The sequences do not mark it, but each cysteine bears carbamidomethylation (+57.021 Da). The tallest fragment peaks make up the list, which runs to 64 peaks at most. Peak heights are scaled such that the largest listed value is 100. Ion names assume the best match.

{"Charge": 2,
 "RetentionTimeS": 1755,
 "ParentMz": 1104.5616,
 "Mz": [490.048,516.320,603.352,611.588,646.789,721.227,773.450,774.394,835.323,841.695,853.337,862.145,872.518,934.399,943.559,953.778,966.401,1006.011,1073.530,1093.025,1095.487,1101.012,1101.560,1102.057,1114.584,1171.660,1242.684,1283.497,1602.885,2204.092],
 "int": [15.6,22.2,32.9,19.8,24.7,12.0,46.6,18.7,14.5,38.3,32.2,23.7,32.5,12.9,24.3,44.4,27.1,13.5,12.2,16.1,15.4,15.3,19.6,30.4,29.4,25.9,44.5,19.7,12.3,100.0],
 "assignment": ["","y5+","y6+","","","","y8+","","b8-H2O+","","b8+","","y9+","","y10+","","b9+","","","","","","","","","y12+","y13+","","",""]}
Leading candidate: SGETEDSFIADLAVGLSAGQIK - high, 90%
Formula: C95H154N24O36; Monoisotopic mass: 2207.0958 Da; Precursor error: +5.8 ppm; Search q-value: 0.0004; Stretches of unproven order: S1-F8, D11-L12, G15-L16, A18-K22

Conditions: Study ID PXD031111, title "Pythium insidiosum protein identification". The biological source of the sample is Pythium sp. PV So7. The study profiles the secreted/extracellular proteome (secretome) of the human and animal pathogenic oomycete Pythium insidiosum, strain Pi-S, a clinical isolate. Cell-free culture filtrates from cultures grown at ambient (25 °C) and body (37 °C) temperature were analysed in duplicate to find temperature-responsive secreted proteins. The sample: strain: Pi-S; material: cell-free culture filtrate; medium: Sabouraud dextrose broth; time: 7 days; treatment: 37 °C (body temperature). Digest: trypsin. For these measurements the instrument was Bruker Daltonics micrOTOF series.